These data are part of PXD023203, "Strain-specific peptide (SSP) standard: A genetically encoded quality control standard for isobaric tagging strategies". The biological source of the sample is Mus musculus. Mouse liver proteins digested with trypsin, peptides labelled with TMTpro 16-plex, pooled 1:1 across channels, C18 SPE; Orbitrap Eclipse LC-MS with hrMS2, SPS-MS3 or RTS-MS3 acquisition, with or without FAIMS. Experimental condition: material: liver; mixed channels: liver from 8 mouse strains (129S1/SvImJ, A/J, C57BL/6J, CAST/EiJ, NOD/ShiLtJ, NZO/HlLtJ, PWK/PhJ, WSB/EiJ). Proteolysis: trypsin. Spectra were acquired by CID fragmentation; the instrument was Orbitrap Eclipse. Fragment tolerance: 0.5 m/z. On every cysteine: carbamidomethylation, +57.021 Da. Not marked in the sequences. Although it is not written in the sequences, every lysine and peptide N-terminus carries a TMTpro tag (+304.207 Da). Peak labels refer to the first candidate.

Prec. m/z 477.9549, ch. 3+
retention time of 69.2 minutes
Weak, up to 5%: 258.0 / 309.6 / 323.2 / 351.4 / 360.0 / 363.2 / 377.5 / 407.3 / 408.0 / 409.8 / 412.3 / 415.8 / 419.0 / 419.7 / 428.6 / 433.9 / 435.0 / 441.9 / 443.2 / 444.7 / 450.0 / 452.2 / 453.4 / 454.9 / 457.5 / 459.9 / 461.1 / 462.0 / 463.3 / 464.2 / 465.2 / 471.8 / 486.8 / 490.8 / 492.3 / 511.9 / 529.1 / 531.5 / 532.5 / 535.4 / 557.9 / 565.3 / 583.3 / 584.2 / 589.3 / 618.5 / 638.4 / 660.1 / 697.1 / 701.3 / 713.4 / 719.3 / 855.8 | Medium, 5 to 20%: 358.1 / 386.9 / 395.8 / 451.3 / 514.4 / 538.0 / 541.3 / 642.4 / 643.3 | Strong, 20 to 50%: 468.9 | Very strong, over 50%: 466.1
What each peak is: 514.4 is y4+; 642.4 is y5+ +Q; 713.4 is y6+ +A; 451.3 is y8++ +ST; 531.5 is b2+ +IL; 618.5 is b3+ +S; 395.8 is b5++ +TA; 538.0 is b7++ +QR; 386.9 is b5-H2O++
Best candidate: ILSTAQRPLE, 0.99
Modifications: only the fixed ones
Intensity explained: 22%
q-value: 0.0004
Species: Mus musculus